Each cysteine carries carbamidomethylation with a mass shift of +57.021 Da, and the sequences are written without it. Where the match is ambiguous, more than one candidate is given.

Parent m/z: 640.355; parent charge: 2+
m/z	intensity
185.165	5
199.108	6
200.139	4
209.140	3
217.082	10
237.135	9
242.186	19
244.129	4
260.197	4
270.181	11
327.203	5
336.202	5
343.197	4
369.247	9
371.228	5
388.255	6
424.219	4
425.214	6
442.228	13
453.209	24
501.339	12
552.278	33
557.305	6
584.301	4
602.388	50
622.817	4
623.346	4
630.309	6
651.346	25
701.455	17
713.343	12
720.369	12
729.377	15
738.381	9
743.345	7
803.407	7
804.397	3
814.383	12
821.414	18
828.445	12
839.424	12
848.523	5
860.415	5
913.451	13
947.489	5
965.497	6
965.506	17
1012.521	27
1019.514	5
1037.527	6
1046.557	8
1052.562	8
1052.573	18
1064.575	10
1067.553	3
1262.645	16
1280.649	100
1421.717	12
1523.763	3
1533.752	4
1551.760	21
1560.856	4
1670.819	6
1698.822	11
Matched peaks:
m/z 200.139: a2
m/z 244.129: y2-H2O
m/z 1052.573: y9
Ranked matches:
#1 NIHQLEVLADK (uncertain)
Precursor neutral mass: 1278.695 Da

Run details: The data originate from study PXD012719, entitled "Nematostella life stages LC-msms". Derived from Nematostella vectensis. The enzyme used for digestion was trypsin. Note that the instrument was Q Exactive. The peak lists were processed by MaxQuant, which moves fragments of known charge to their 1+ m/z.